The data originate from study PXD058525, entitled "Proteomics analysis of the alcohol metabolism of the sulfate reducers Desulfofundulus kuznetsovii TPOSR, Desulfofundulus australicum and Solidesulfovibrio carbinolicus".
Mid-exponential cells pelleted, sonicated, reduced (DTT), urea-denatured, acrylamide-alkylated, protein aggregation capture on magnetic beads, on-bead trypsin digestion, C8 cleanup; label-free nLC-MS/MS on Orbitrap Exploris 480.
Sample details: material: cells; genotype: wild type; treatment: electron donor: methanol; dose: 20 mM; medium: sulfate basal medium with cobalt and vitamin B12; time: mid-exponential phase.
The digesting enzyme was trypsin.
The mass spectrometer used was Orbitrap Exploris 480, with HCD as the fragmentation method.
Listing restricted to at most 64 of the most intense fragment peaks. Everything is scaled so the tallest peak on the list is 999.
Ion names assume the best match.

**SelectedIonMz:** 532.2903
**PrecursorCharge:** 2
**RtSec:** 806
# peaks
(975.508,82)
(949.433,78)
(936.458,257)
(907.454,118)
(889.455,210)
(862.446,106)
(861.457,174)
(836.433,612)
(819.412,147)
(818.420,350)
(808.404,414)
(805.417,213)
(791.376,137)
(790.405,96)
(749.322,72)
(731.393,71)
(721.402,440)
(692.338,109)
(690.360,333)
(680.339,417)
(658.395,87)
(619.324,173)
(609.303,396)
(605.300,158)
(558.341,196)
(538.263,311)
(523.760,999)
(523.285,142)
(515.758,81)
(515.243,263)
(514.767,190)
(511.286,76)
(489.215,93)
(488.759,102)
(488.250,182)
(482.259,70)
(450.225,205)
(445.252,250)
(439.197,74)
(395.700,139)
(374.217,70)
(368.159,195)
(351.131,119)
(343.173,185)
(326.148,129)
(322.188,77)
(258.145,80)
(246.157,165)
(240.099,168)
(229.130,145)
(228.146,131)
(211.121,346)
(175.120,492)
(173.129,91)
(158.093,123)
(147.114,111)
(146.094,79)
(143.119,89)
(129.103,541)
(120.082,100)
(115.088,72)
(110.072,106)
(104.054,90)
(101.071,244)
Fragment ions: 101.071 is imm. Q | 158.093 is y1-NH3 | 175.120 is y1 | 211.121 is b2-NH3 | 228.146 is b2 | 229.130 is y2-NH3 | 246.157 is y2 | 326.148 is b3-NH3 | 343.173 is b3 | 374.217 is y3 | 445.252 is y4 | 488.250 is y8-NH3(2+) | 489.215 is b4-NH3 | 523.285 is precursor-H2O(2+) | 558.341 is y5 | 619.324 is b5 | 690.360 is b6 | 721.402 is y6 | 818.420 is b7 | 819.412 is y7-NH3 | 836.433 is y7 | 861.457 is a8 | 889.455 is b8 | 975.508 is y8-NH3
Top hit: ARDYLAQAR [confident]
Calculated mass: 1062.5570 Da
Explained intensity: 43%
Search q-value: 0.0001
Protein: YkgJ family cysteine cluster protein (C3Y92_16405, A0A4P6HNA4)
Order taken from the database: A1-R2